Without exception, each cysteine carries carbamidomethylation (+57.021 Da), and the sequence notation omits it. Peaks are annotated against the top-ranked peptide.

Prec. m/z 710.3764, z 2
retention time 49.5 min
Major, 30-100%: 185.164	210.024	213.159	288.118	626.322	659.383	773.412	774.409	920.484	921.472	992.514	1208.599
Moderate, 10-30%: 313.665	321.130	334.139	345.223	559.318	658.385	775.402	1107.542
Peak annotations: 345.22 y3, 559.32 y5, 658.39 y6, 773.41 y7, 920.48 y8, 213.16 b2, 185.16 a2, 288.12 TDA internal, 334.14 DAF internal
Suggested sequence: VLTDAFDVVDVAR
Confidence in the match: very strong
Mods: none
Chemical formula: C63H102N16O21
Calculated monoisotopic mass: 1418.7405 Da
Mass error: -1.6 ppm
Explained intensity: 43%
Order taken from the database: V1-L2, T3-A5, V9-D10, V11-R13

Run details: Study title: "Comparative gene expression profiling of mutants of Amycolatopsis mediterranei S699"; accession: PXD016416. The origin of the sample is Amycolatopsis mediterranei S699. The sample: material: cells. The proteins had been digested by trypsin. The data come from Q Exactive.